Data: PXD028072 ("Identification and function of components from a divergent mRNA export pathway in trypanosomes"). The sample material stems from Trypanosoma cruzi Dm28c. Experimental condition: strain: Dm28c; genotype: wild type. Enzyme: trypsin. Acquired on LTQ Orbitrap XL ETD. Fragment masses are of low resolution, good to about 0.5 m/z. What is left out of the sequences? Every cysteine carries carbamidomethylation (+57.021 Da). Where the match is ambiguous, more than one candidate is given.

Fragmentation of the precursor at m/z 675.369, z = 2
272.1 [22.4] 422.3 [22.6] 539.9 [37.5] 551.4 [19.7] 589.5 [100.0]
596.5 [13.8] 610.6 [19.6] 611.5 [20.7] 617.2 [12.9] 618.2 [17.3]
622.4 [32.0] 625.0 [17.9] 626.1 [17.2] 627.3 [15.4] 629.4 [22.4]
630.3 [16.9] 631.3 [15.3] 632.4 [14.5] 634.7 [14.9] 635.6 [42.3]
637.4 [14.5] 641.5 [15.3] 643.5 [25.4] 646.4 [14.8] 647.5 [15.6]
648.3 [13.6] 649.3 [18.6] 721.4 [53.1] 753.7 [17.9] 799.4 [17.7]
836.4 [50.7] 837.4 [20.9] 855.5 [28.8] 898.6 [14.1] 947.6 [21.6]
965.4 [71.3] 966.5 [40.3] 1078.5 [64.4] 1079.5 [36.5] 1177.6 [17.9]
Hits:
  TAVIEDVAEFKK | high
PTMs: none
Formula: C61H100N14O20
Calculated monoisotopic mass: 1348.7238 Da
Explained intensity: 61%
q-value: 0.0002
Protein: Uncharacterized protein (TCDM_05968, V5AXN2)
Species: Trypanosoma cruzi
Observed mass: 1348.723 Da
Order taken from the database: F10-K12
Peak labels: b3 (272.1); y3 (422.3); y9^2 (539.9); y4 (551.4); y10^2 (589.5); y5 (622.4); y11^2 (625.0); b6 (629.4); y6 (721.4); b8 (799.4); y7 (836.4); y7 M+1 (837.4); y8 (965.4); y8 M+1 (966.5); y9 (1078.5); y9 M+1 (1079.5); y10 (1177.6)